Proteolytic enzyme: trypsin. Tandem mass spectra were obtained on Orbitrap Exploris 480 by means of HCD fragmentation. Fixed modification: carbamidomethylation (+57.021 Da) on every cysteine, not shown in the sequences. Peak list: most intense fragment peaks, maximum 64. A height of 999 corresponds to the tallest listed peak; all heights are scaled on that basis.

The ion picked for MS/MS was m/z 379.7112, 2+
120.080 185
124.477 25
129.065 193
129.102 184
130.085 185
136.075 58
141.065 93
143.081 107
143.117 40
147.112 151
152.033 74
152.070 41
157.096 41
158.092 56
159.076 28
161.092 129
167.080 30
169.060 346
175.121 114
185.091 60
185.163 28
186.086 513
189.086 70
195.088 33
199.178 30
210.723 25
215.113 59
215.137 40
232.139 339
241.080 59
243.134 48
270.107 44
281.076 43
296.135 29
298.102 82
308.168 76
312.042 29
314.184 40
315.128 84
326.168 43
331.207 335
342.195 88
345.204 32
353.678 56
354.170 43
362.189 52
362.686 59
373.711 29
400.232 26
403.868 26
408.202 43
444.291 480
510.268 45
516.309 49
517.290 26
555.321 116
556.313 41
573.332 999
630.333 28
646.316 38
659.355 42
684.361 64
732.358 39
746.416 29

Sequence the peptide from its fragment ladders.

The precursor m/z of 379.7112 at charge 2+ translates to a neutral mass of 757.408 Da.

Starting from water plus a proton (19.018), the y series reads from the C-terminus:
y1 175.121: +156.103 = R
y2 232.139: +57.018 = G
y3 331.207: +99.068 = V
y4 444.291: +113.084 = L/I
y5 573.332: +129.041 = E
Last y ion to whole peptide (MH+): 185.08 = a gap that may be A + N, or G + Q (this step gives no order)

The b-ion series, read from the N-terminus, with a start of 1.007 (one proton):
b2 186.086: +185.079 = a gap that may be A + N, or G + Q (this step gives no order)
b3 315.128: +129.042 = E

Result: <185.079>ELVGR, incomplete where a mass is shown. L stands for leucine or isoleucine, which have the same mass.

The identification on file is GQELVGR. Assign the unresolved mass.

- GQ: calculated 185.080, observed 185.079
Total: 757.408 Da calculated, 757.408 Da from the precursor.

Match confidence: 0.98
Ion assignments:
573.332	y5
186.086	b2
444.291	y4
169.060	b2-NH3
232.139	y2
331.207	y3
129.102	int(VG-CO)
555.321	y5-H2O
175.121	y1
342.195	y6-H2O++
315.128	b3
298.102	b3-NH3
684.361	y6-NH3
215.113	y2-NH3
158.092	a2
243.134	int(EL)
157.096	int(VG)
215.137	int(EL-CO)
314.184	y3-NH3